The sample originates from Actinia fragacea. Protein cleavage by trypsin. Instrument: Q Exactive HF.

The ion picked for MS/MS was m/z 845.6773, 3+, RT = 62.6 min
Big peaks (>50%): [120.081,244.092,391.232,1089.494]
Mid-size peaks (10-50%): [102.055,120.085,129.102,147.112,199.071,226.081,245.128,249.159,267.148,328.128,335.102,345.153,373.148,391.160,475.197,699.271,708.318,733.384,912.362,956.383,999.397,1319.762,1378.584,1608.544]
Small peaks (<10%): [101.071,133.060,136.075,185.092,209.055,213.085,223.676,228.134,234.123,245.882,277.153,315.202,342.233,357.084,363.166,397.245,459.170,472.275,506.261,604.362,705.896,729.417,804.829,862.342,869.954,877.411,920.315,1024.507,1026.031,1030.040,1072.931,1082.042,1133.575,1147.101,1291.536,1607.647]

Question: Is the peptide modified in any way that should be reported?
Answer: None.

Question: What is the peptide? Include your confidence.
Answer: ENFFSSTDNDSSDPFHSDDPFK (0.99)

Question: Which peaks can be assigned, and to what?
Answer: 120.081 imm(F); 244.092 b2; 391.232 y3; 1089.494 y9; 226.081 b2-H2O; 373.148 b3-H2O; 999.397 y18++; 708.318 y6; 699.271 internal PFHSDD; 147.112 y1; 391.160 b3; 245.128 internal PF; 102.055 a1; 912.362 y16++; 1378.584 y12; 129.102 y1-H2O; 1607.647 y14; 506.261 y4; 213.085 internal DP; 1072.931 y19++; 185.092 internal DP-CO; 1291.536 y11; 363.166 a3; 277.153 y2-NH3

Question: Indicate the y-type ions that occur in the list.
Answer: y1, y3, y4, y6, y9, y11, y12, y14, y16, y18 and y19.

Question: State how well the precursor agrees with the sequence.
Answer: The theoretical value, m/z 845.6788, yields a relative error of -1.8 ppm.

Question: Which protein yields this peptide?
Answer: Epidermal growth factor receptor substrate 15-like 1 isoform X1 (LOC116308367, A0A6P8J4M2, Actinia tenebrosa), residues 648 to 669.

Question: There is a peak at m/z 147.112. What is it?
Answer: m/z 147.112 is y1: the last residue (K), charge 1+.